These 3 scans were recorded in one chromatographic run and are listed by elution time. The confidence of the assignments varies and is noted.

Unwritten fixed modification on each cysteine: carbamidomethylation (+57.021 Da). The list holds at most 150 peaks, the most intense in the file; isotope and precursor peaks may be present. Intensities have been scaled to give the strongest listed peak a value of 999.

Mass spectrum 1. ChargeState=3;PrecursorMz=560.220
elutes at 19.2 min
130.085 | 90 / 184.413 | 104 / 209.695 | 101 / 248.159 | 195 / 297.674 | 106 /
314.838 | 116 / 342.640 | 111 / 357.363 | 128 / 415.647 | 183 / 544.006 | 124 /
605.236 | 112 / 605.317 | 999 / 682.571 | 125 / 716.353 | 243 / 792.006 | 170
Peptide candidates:
- ASS[+79.9663]HSS[+79.9663]QTQGGGSVTK | 10%
- ASSHS[+79.9663]S[+79.9663]QTQGGGSVTK | 10%
- AS[+79.9663]SHSS[+79.9663]QTQGGGSVTK | 10%
- ASS[+79.9663]HS[+79.9663]SQTQGGGSVTK | 10%
These differ only in where the modification sits.
Marked peaks for the leading candidate:
- 130.085: y1-NH3
- 248.159: y2
- 605.317: y7
- 716.353: y8-NH3

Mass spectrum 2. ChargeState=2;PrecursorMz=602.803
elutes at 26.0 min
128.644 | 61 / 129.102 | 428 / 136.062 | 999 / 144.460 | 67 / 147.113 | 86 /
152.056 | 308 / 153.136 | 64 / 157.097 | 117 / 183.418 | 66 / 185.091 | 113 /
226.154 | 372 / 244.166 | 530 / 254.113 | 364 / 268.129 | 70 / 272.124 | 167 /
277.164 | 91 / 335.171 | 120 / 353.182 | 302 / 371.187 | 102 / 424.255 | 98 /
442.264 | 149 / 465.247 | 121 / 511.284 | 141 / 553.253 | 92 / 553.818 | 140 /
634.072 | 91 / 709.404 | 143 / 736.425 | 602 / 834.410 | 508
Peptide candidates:
- SPSVPKS[+79.9663]PTPK | 90%
- SPSVPKSPT[+79.9663]PK | 5%
These differ only in where the modification sits.
Marked peaks for the leading candidate:
- 129.102: y1-H2O
- 147.113: y1
- 157.097: a2
- 185.091: b2
- 226.154: y2-H2O
- 244.166: y2
- 254.113: b3-H2O
- 272.124: b3
- 353.182: b4-H2O
- 424.255: y4-H2O
- 442.264: y4
- 511.284: y5-H3PO4
- 553.818: parent-H3PO4++
- 834.410: y7

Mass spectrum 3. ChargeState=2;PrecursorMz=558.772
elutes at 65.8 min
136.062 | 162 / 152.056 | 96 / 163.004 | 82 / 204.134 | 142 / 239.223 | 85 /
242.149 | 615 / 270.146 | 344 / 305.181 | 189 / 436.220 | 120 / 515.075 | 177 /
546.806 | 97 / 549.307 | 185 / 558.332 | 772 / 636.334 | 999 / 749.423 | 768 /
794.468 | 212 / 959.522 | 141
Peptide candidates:
- SS[+79.9663]LLSLMTGK | 50%
- S[+79.9663]SLLSLMTGK | 45%
These differ only in where the modification sits.
Marked peaks for the leading candidate:
- 204.134: y2
- 270.146: b3-H3PO4
- 305.181: y3
- 436.220: y4
- 549.307: y5
- 636.334: y6
- 749.423: y7

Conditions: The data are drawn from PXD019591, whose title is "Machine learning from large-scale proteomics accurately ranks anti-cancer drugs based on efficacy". The biological material was derived from Homo sapiens. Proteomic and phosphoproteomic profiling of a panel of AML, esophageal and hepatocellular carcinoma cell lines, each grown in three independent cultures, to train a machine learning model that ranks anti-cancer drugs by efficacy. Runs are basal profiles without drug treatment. Conditions of this sample: material: cancer cell line. Proteins were subjected to digestion with trypsin. The spectra were recorded on Q Exactive Plus.